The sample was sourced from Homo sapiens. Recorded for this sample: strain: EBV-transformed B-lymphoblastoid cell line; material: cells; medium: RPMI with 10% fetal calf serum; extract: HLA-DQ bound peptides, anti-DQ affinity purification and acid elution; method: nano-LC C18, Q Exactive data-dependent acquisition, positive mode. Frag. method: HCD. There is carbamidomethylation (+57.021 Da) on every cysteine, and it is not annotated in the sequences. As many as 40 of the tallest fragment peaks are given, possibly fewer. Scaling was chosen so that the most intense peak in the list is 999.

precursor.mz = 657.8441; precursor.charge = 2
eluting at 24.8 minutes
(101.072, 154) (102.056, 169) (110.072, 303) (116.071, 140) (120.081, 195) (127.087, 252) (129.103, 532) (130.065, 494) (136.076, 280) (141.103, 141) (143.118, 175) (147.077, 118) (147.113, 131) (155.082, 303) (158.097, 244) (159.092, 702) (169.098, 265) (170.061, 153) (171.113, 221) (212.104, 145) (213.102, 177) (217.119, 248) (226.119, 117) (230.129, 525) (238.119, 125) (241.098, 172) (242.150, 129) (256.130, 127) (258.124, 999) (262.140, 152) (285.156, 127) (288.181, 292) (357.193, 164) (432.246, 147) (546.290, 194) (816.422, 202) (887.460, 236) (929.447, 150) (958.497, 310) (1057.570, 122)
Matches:
#1 WAVAAGNVNAVDK: 99%
Modifications: none
Monoisotopic mass: 1313.6728 Da
Bond coverage: 8 of 12
Observed mass: 1313.674 Da
Order not shown by the fragments: W1-A2, G6-V8, A10-V11
Peak annotations: 129.103: y1-H2O; 147.113: y1; 159.092: immonium W; 230.129: a2; 242.150: internal AVA; 258.124: b2; 262.140: y2; 285.156: internal VNA; 357.193: b3; 432.246: y4; 546.290: y5; 816.422: y8; 887.460: y9; 958.497: y10; 1057.570: y11